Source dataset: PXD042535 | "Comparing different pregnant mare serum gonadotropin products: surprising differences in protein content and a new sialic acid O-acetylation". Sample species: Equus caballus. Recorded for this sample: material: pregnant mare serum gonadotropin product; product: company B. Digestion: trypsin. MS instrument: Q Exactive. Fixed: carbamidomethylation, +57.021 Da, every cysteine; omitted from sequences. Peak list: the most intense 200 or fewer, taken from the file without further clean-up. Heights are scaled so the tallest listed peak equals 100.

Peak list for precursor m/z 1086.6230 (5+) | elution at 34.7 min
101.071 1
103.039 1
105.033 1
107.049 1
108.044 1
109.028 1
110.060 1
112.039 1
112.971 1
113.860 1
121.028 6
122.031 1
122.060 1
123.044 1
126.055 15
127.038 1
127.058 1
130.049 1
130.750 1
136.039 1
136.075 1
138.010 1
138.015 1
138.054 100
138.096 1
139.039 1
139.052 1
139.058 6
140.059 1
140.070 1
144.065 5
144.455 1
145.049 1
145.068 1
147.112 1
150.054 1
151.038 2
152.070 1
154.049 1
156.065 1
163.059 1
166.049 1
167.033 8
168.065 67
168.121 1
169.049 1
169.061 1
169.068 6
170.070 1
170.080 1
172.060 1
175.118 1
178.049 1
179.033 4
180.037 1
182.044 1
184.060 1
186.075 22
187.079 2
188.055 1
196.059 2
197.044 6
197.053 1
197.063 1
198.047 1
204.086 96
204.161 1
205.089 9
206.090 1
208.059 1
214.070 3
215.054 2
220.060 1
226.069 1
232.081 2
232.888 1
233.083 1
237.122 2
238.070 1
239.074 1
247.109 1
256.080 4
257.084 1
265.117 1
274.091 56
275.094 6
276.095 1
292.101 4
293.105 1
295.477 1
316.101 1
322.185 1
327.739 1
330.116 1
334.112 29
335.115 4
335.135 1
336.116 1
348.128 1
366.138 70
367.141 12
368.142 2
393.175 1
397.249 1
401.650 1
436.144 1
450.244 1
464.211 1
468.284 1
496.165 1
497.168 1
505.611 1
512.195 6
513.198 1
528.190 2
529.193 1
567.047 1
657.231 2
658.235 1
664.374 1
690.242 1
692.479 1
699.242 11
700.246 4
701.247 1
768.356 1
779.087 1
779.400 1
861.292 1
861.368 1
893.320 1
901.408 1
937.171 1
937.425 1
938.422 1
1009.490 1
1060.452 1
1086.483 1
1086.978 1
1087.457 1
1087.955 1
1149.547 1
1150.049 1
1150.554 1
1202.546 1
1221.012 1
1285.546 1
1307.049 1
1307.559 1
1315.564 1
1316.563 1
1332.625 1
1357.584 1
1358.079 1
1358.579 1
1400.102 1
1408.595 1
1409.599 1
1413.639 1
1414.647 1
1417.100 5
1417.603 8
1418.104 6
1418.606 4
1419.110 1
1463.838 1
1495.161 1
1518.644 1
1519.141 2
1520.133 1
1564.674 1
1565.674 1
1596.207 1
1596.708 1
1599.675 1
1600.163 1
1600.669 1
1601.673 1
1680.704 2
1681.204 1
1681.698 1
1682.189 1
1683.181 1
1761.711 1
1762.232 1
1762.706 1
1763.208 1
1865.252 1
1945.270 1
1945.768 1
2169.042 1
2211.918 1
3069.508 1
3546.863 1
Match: no confident match